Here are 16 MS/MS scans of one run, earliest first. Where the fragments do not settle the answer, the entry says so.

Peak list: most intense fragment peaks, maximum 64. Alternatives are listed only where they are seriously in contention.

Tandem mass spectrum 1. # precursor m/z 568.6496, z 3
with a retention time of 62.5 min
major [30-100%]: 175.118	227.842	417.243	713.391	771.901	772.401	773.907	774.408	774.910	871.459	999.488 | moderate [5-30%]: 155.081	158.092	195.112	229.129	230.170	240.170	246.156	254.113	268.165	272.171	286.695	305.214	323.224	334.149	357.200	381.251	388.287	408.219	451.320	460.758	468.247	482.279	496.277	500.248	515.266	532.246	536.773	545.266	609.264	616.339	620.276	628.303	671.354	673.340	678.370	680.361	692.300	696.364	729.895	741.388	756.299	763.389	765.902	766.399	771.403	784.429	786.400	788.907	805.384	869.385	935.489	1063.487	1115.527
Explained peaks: y1 +R (175.118) | y2 +A (246.156) | y6 (616.339) | y7 +P (713.391) | y7(2+) (357.200) | y8 +A (784.429) | y9 +S (871.459) | y11 +ED (1115.527) | b4(2+) (417.243) | b5(2+) +S (460.758) | b6(2+) +A (496.277) | b10(2+) (680.361) | b11(2+) +V (729.895) | y1-17 (158.092) | y2-17 (229.129) | y7-17 (696.364) | b2-17(2+) (286.695) | b10-18(2+) (671.354) | int(PPSSV) (468.247) | whole tag (305.214)
Top candidate: (tmtpro)-KREDSAPPSSVAR
Certainty: 0.95
Species: Homo sapiens

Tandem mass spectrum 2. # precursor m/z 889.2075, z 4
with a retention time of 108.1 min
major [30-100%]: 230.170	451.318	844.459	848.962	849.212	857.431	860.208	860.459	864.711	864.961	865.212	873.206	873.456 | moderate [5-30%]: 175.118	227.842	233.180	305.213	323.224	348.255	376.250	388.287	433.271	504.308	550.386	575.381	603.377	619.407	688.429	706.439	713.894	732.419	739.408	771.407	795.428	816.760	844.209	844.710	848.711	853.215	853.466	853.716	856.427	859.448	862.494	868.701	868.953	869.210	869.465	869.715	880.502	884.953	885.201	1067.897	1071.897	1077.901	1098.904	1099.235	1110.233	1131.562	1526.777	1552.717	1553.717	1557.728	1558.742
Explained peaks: y1 +K(tmtpro) (451.318) | y2 +V (550.386) | b1 +(tmtpro)-Q (433.271) | b2 +A (504.308) | b3 +V (603.377) | b4 +E (732.419) | b7(2+) +M(ox)K(tmtpro)N(deam) (713.894) | b8(2+) +D (771.407) | b13(3+) (816.760) | b14(3+) +Q (859.448) | y3-98 (619.407) | y4-98 (706.439) | y6-98 (880.502) | a3 (575.381) | parent-98(4+) (864.711) | parent-64(4+) (873.206) | parent-17(4+) (884.953) | whole tag (305.213) | parent-98(4+)+i (864.961) | parent-98(4+)+2i (865.212) | parent-64(4+)+i (873.456) | parent-17(4+)+i (885.201)
Top candidate: (tmtpro)-QAVEM(ox)K(tmtpro)N(deam)DK(tmtpro)SEEEQSSSS(ph)VK(tmtpro)
Certainty: 0.90
Species: Homo sapiens

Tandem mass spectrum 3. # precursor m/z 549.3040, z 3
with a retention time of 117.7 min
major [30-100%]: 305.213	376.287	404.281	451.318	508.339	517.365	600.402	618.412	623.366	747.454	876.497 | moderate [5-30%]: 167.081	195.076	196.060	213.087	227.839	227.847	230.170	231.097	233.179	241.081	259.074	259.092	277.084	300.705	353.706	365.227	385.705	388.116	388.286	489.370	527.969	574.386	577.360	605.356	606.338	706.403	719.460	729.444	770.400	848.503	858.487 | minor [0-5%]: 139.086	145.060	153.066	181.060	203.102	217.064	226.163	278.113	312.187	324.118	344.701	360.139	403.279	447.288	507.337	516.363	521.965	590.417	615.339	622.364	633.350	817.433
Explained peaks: y1 +K(tmtpro) (451.318) | y1(2+) (226.163) | y2 +G (508.339) | y3 +N(deam) (623.366) | y3(2+) (312.187) | y4 +M(ox) (770.400) | y4(2+) (385.705) | b1 +(tmtpro)-V (404.281) | b2 +I (517.365) | b3 +T (618.412) | b4 +E (747.454) | b5 +E (876.497) | y3-18 (605.356) | y3-17 (606.338) | y4-64 (706.403) | y4-64(2+) (353.706) | b3-18 (600.402) | b4-18 (729.444) | b5-18 (858.487) | a1 (376.287) | a2 (489.370) | a3 (590.417) | a4 (719.460) | a5 (848.503) | parent-64(3+) (527.969) | int(TE-28) (203.102) | int(TE-18) (213.087) | int(TE) (231.097) | int(EE-18) (241.081) | int(EM(ox)-18) (259.074) | int(EE) (259.092) | int(EM(ox)) (277.084) | int(TEE) (360.139) | whole tag (305.213)
Top candidate: (tmtpro)-VITEEM(ox)N(deam)GK(tmtpro)
Certainty: 0.90
Species: Homo sapiens

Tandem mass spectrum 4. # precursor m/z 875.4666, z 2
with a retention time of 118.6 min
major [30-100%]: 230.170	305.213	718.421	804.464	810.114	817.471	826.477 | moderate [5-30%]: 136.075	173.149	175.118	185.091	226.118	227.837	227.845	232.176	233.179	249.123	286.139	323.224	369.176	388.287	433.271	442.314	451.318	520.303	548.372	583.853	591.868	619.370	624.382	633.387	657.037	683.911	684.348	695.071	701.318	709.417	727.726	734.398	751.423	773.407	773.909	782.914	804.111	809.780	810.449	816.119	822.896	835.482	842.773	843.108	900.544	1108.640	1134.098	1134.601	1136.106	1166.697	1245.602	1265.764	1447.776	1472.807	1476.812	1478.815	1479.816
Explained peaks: b1 +(tmtpro)-Q (433.271) | b2 +S (520.303) | b3 +V (619.370) | b4 +D (734.398) | b5 +K(tmtpro) (1166.697) | b5(2+) (583.853) | b6 +V (1265.764) | b6(2+) (633.387) | b7(2+) +T (683.911) | y3-98 (286.139) | b6-18(2+) (624.382) | b8-98(2+) (718.421) | parent-98(2+) (826.477) | whole tag (305.213)
Top candidate: (tmtpro)-QSVDK(tmtpro)VTS(ph)PT
Certainty: 0.95
Species: Homo sapiens

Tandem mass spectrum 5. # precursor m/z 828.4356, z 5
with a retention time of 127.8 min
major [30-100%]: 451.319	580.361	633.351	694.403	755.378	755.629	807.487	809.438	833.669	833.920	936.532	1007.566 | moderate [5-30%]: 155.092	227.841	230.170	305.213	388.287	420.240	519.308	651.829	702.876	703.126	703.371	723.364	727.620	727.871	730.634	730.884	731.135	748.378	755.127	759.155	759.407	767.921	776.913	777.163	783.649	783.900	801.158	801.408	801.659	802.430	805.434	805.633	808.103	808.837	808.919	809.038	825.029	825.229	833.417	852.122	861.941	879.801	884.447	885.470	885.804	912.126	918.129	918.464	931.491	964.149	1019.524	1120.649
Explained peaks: y1 +K(tmtpro) (451.319) | y2 +E (580.361) | y3 +N (694.403) | y4 +L (807.487) | y5 +E (936.532) | y6 +A (1007.566) | y7 +L (1120.649) | y19(3+) (808.103) | b1 +(tmtpro)-D (420.240) | b2 +V (519.308) | b3 +N (633.351) | b9(2+) (767.921) | b19(3+) (884.447) | b20(3+) +T (918.129) | b9-17(2+) (759.407) | b10-98(2+) (809.438) | whole tag (305.213) | b20(3+)+i (918.464)
Top candidate: (tmtpro)-DVNPGGK(tmtpro)EET(ph)PGQRPAVTETHQLAELNEK(tmtpro) at M+1
Certainty: 0.90
Species: Homo sapiens

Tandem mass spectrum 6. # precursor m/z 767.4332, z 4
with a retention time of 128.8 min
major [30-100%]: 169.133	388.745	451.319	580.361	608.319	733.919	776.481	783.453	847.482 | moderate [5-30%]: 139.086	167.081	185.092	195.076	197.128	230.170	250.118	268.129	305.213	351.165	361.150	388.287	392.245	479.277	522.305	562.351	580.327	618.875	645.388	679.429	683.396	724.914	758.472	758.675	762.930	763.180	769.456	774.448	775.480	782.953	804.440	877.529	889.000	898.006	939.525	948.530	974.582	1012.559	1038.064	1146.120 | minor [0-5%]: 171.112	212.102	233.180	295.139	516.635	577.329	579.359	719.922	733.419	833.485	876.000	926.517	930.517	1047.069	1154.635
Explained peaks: y1 +K(tmtpro) (451.319) | y2 +E (580.361) | y3 +V (679.429) | y4 +P (776.481) | y4(2+) (388.745) | y5 +T (877.529) | y6 +P (974.582) | y7(2+) +S(-h2o) (522.305) | b1 +(tmtpro)-S (392.245) | b2 +S (479.277) | b3 +E (608.319) | b5 +PV (804.440) | b6(2+) +K(tmtpro) (618.875) | b7(2+) +E (683.396) | b8(2+) +T (733.919) | b9(2+) +V (783.453) | b10(2+) +Q (847.482) | b11(2+) +T (898.006) | b12(2+) +T (948.530) | b13(2+) +Q (1012.559) | b14(2+) +S(-h2o) (1047.069) | b16(2+) +PT (1146.120) | y2-18 (562.351) | y4-18 (758.472) | y8-17 (1154.635) | y8-18(2+) (577.329) | b8-18(2+) (724.914) | b9-18(2+) (774.448) | b11-18(2+) (889.000) | b12-18(2+) (939.525) | b14-18(2+) (1038.064) | a3 (580.327) | parent-18(4+) (762.930) | parent-17(4+) (763.180) | int(S(-h2o)P-28) (139.086) | int(S(-h2o)P) (167.081) | int(PV-28) (169.133) | int(PV) (197.128) | int(S(-h2o)PT-18) (250.118) | int(S(-h2o)PT) (268.129) | int(QS(-h2o)P) (295.139) | whole tag (305.213)
Top candidate: (tmtpro)-SSEPVK(tmtpro)ETVQTTQS(-h2o)PTPVEK(tmtpro)
Certainty: 0.90
Species: Homo sapiens

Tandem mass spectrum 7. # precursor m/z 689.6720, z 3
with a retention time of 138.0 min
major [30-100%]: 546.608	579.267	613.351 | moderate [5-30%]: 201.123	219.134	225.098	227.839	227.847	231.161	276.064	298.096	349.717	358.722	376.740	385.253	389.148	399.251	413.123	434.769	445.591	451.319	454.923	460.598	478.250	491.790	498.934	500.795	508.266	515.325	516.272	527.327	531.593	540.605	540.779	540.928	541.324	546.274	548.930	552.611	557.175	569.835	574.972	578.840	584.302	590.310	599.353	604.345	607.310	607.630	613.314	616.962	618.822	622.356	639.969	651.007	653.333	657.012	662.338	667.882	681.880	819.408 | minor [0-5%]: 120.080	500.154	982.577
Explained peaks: y2 +SL (219.134) | b1(2+) +(tmtpro)-R (231.161) | b7(2+) (540.779) | b8(2+) +V (590.310) | b9(2+) +G (618.822) | b10(2+) +S (662.338) | y2-18 (201.123) | b2-17 (515.325) | b4-98(2+) (349.717) | b5-98(2+) (399.251) | b6-98(2+) (434.769) | b7-98 (982.577) | b7-98(2+) (491.790) | b8-98(2+) (541.324) | b9-98(2+) (569.835) | b10-98(2+) (613.351) | b10-18(2+) (653.333) | b11-98(2+) (681.880) | b13-98(2+) (819.408) | parent-98(3+) (657.012) | int(C(cam)DL) (389.148) | int(HC(cam)D) (413.123) | int(SHC(cam)D) (500.154)
Top candidate: (tmtpro)-RAPS(ph)VANVGSHC(cam)DLSL
Certainty: 0.99
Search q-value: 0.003; Species: Homo sapiens

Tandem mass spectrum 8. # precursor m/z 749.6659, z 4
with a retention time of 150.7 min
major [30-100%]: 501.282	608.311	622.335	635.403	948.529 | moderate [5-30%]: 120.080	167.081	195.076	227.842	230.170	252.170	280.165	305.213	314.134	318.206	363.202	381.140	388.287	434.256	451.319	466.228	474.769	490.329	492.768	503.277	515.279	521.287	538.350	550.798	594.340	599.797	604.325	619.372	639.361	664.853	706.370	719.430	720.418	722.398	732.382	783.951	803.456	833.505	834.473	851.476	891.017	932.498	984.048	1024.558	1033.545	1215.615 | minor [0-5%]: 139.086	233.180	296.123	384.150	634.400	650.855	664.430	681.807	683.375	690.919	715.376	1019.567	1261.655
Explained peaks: y1 +K(tmtpro) (451.319) | y2 +S (538.350) | y3 +P (635.403) | y3(2+) (318.206) | y5 +TD (851.476) | y6 +P (948.529) | y6(2+) (474.769) | y7(2+) +K(tmtpro) (690.919) | y8(2+) +G (719.430) | y9(2+) +E (783.951) | y10(2+) +T (834.473) | y11(2+) +L (891.017) | y11(3+) (594.340) | y13(2+) +AD (984.048) | b1 +(tmtpro)-E (434.256) | b2 +S (521.287) | b3 +T (622.335) | b6 +QLS(-h2o) (932.498) | b9 +PAD (1215.615) | b14(2+) (1024.558) | b2-18 (503.277) | b3-18 (604.325) | b4-18 (732.382) | int(S(-h2o)P-28) (139.086) | int(S(-h2o)P) (167.081) | int(LS(-h2o)P) (280.165) | int(PTD-18) (296.123) | int(PTD) (314.134) | int(GK(tmtpro)) (490.329) | int(EGK(tmtpro)) (619.372) | int(TEGK(tmtpro)) (720.418) | whole tag (305.213)
Top candidate: (tmtpro)-ESTQLS(-h2o)PADLTEGK(tmtpro)PTDPSK(tmtpro)
Certainty: 0.85
Alternatives: other [0.15]
Species: Homo sapiens

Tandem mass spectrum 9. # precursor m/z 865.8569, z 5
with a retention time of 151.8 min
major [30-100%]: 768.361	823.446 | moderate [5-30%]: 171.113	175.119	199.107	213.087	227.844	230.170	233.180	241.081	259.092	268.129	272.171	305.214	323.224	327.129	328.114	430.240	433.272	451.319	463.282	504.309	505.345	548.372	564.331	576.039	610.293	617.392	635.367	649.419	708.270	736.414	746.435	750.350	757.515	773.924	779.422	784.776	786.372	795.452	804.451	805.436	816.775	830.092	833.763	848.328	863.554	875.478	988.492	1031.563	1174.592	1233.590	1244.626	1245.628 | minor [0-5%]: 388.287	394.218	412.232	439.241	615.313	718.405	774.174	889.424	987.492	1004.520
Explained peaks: y1 +K(tmtpro) (451.319) | y3 +PT (649.419) | y5(2+) +K(tmtpro)K(tmtpro) (757.515) | y5(3+) (505.345) | y7(2+) +PN(deam) (863.554) | y7(3+) (576.039) | b1 +(tmtpro)-Q (433.272) | b2 +A (504.309) | b3 +I (617.392) | b4 +E (746.435) | b5 +E (875.478) | b6 +E (1004.520) | b9 +GGD (1233.590) | b6-17 (987.492) | int(PDN) (327.129) | int(DPD) (328.114) | whole tag (305.214) | b6-17+i (988.492)
Top candidate: (tmtpro)-QAIEEEGGDPDNIELT(ph)VSTDTPN(deam)K(tmtpro)K(tmtpro)PTK(tmtpro) at M+1
Certainty: 0.85
Alternatives: other [0.15]
Species: Homo sapiens

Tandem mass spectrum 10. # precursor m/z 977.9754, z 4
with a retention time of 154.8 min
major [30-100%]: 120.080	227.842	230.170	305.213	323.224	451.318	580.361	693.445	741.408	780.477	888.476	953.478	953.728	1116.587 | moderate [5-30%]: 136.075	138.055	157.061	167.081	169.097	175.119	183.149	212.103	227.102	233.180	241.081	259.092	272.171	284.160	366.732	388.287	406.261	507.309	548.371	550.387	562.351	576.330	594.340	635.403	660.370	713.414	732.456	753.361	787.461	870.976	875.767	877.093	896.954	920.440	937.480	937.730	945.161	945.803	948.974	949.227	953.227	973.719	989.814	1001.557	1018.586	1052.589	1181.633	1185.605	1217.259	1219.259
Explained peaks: y1 +K(tmtpro) (451.318) | y2 +E (580.361) | y3 +L (693.445) | y4 +S (780.477) | y7 +GSQ (1052.589) | y8 +E (1181.633) | y17(3+) (875.767) | b1 +(tmtpro)-T (406.261) | b2 +T (507.309) | b3 +S (594.340) | b4 +F (741.408) | b5 +F (888.476) | b6 +L (1001.557) | b7 +N(deam) (1116.587) | y2-18 (562.351) | b3-18 (576.330) | b8-98 (1185.605) | a4 (713.414) | parent-98(4+) (953.227) | int(PE) (227.102) | immonium F (120.080) | whole tag (305.213) | parent-98(4+)+i (953.478) | parent-98(4+)+2i (953.728)
Top candidate: (tmtpro)-TTSFFLN(deam)S(ph)PEK(tmtpro)EHQEM(ox)DEGSQSLEK(tmtpro) at M+1
Certainty: 0.90
Species: Homo sapiens

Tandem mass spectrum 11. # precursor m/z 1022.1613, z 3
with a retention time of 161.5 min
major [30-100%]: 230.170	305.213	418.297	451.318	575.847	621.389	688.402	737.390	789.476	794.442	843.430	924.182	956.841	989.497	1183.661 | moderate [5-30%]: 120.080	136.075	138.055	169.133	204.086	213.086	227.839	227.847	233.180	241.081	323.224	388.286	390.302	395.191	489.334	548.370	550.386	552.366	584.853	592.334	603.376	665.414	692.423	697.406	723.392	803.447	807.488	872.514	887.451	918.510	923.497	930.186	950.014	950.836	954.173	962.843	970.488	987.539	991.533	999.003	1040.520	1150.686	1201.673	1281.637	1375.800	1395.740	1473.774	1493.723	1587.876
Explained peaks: y1 +K(tmtpro) (451.318) | y2 +T (552.366) | y5 +PAS(ph) (887.451) | b1 +(tmtpro)-I (418.297) | b2 +A (489.334) | b7 (1473.774) | b7(2+) (737.390) | b9(2+) +PD (843.430) | b12(2+) +PVD (999.003) | y3-98 (621.389) | y4-98 (692.423) | y5-98 (789.476) | y6-98 (970.488) | y9-98 (1281.637) | y11-98 (1493.723) | b5-98 (1150.686) | b5-98(2+) (575.847) | b7-98 (1375.800) | b7-98(2+) (688.402) | b9-98 (1587.876) | b9-98(2+) (794.442) | b12-98(2+) (950.014) | b13-98(2+) (1040.520) | a1 (390.302) | parent-98(3+) (989.497) | int(PD) (213.086) | whole tag (305.213)
Top candidate: (tmtpro)-IAC(cam)K(tmtpro)S(ph)PQPDPVDT(ph)PAS(ph)TK(tmtpro)
Certainty: 0.95
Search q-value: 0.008; Species: Homo sapiens

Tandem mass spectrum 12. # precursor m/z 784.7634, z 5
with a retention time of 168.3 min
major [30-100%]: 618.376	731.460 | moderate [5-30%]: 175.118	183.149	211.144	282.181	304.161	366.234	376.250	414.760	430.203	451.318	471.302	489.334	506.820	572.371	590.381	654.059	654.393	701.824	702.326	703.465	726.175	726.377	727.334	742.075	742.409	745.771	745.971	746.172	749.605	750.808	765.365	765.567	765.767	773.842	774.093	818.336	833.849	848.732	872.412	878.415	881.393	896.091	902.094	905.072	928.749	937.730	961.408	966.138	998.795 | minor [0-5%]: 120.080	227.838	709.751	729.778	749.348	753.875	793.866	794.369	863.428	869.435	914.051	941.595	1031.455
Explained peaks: y1 +R (175.118) | y2 +E (304.161) | b1 +(tmtpro)-A (376.250) | b2 +L (489.334) | b3 +E (618.376) | b4 +L (731.460) | b6 +PL (941.595) | y4-98 (430.203) | y7-98 (727.334) | y13-98(2+) (750.808) | a3 (590.381) | a4 (703.465) | int(LP-28) (183.149) | int(LP) (211.144) | int(PLA) (282.181)
Top candidate: (tmtpro)-ALELPLAASSIPRPRT(ph)PS(ph)PESHRS(ph)PAEGS(ph)ER
Certainty: 0.20
Alternatives: (tmtpro)-ALELPLAAS(ph)SIPRPRTPS(ph)PESHRS(ph)PAEGS(ph)ER [0.15]; (tmtpro)-ALELPLAASS(ph)IPRPRTPS(ph)PESHRS(ph)PAEGS(ph)ER [0.10]; (tmtpro)-ALELPLAAS(ph)SIPRPRT(ph)PSPESHRS(ph)PAEGS(ph)ER [0.05]; other [0.50]

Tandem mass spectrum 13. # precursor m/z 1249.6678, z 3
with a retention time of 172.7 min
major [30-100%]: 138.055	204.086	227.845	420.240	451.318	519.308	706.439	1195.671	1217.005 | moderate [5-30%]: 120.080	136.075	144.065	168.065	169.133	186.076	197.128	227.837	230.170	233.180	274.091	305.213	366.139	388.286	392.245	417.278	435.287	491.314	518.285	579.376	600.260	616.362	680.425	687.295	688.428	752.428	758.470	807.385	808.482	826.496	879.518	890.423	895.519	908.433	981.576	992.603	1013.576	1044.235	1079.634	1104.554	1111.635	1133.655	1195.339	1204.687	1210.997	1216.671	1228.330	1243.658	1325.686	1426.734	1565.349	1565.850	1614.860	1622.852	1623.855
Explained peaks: y1 +K(tmtpro) (451.318) | y2 +Q (579.376) | y3 +T (680.425) | y4 +Q (808.482) | y5 +A (879.518) | y6 +I (992.603) | y12(2+) (1013.576) | y14(2+) +PV (1111.635) | b1 +(tmtpro)-D (420.240) | b2 +V (519.308) | b3 +P (616.362) | b5 +PL (826.496) | y8-64 (1204.687) | y12-64(2+) (981.576) | y14-64(2+) (1079.634) | y23-98(2+) (1565.349) | b6-98 (895.519) | b10-98 (1325.686) | b11-98 (1426.734) | b13-98 (1622.852) | a1 (392.245) | a2 (491.314) | parent-98(3+) (1216.671) | parent-17(3+) (1243.658) | int(PIK(tmtpro)D) (758.470) | whole tag (305.213) | parent-98(3+)+i (1217.005) | y23-98(2+)+i (1565.850) | b13-98+i (1623.855)
Top candidate: (tmtpro)-DVPPLS(ph)ETEATPVPIK(tmtpro)DM(ox)EIAQTQK(tmtpro) at M+1
Certainty: 0.85
Alternatives: (tmtpro)-DVPPLSET(ph)EATPVPIK(tmtpro)DM(ox)EIAQTQK(tmtpro) at M+1 [0.10]
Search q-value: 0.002; Species: Homo sapiens

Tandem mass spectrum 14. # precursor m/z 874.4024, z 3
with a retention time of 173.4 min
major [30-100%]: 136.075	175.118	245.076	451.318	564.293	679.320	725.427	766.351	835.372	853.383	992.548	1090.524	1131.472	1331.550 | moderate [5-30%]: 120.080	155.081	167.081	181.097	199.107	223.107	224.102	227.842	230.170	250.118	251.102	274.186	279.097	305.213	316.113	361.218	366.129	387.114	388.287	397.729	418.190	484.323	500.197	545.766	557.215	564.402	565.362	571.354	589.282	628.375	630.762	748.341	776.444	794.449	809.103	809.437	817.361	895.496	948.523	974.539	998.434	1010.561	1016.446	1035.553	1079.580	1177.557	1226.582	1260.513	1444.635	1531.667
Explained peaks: y1 +R (175.118) | y2 +V (274.186) | y3 +S (361.218) | y5 +PL (571.354) | y6 +G (628.375) | y7 +P (725.427) | y10 +PTS(ph) (1090.524) | y10(2+) (545.766) | y11 +S (1177.557) | y11(2+) (589.282) | b3 +(tmtpro)-GSD (564.293) | b4 +N(deam) (679.320) | b5 +S (766.351) | b6 +S (853.383) | b7 +Y (1016.446) | b8 +D (1131.472) | b9 +E (1260.513) | b10 +A (1331.550) | b11 +L (1444.635) | b12 +S (1531.667) | y8-98 (794.449) | y8-98(2+) (397.729) | y9-98 (895.496) | y10-98 (992.548) | y11-98 (1079.580) | b5-18 (748.341) | b6-18 (835.372) | b7-18 (998.434) | int(PG) (155.081) | int(PT-18) (181.097) | int(PT) (199.107) | int(SY-28) (223.107) | int(DE) (245.076) | int(SY) (251.102) | int(YD) (279.097) | int(DEA) (316.113) | int(SYD) (366.129) | immonium Y (136.075) | whole tag (305.213)
Top candidate: (tmtpro)-GSDN(deam)SSYDEALSPTS(ph)PGPLSVR
Certainty: 0.90
Species: Homo sapiens

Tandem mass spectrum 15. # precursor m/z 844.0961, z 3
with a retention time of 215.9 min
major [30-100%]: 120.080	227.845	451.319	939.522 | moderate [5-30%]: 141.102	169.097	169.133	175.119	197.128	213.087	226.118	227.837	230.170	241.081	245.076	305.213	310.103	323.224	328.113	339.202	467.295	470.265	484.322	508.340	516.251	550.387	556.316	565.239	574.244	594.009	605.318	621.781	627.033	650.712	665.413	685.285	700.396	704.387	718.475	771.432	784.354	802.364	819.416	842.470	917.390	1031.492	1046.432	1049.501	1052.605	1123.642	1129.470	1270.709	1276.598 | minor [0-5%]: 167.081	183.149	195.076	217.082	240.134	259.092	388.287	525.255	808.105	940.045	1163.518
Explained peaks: y1 +R (175.119) | y4 +PVI (484.322) | y6 +SE (700.396) | y7 +A (771.432) | y8 +A (842.470) | y9 +P (939.522) | y9(2+) (470.265) | y10 +L (1052.605) | y11 +A (1123.642) | y12 +F (1270.709) | b5 (802.364) | b6 +D (917.390) | b7 +E (1046.432) | y4-17 (467.295) | b4-98 (605.318) | b4-18 (685.285) | b5-98 (704.387) | b5-18 (784.354) | b6-98 (819.416) | b8-98 (1049.501) | b8-18 (1129.470) | int(PA-28) (141.102) | int(PA) (169.097) | int(PV-28) (169.133) | int(PV) (197.128) | int(SE) (217.082) | int(PAA) (240.134) | int(DE) (245.076) | immonium F (120.080) | whole tag (305.213)
Top candidate: (tmtpro)-SS(ph)GSVDETLFALPAASEPVIR
Certainty: 0.70
Alternatives: (tmtpro)-S(ph)SGSVDETLFALPAASEPVIR [0.25]
Species: Homo sapiens

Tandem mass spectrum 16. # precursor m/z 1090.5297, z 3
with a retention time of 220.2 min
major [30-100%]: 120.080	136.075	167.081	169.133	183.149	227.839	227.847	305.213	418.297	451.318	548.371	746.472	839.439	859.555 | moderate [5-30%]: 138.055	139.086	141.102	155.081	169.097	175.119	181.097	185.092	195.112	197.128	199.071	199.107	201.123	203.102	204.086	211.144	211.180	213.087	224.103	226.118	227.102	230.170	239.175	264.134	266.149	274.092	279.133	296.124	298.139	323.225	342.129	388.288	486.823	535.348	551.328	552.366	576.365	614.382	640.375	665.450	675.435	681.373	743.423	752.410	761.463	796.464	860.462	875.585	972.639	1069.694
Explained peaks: y1 +K(tmtpro) (451.318) | y2 +T (552.366) | y3 +L (665.450) | y5 +PL (875.585) | y6 +P (972.639) | y6(2+) (486.823) | y7 +P (1069.694) | y7(2+) (535.348) | b3 +(tmtpro)-ASL (576.365) | b4 +V (675.435) | b5 +A (746.472) | b6 +L (859.555) | y9-18(2+) (681.373) | a3 (548.371) | whole tag (305.213)
Top candidate: (tmtpro)-ASLVALPEQT(ph)AS(ph)EEET(ph)PPPLLTK(tmtpro)
Certainty: 0.80
Alternatives: other [0.20]

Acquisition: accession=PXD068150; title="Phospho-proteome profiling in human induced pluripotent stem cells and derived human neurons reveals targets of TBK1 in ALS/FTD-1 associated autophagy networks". Sample species: Homo sapiens. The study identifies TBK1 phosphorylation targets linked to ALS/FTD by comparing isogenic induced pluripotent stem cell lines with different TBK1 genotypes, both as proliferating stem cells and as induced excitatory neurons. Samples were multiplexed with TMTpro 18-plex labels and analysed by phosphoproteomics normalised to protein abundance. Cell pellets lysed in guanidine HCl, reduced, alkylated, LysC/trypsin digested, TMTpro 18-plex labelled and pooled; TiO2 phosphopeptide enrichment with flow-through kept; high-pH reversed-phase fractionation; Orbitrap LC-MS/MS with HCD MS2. The proteins were cleaved with trypsin. Spectra were acquired by HCD fragmentation.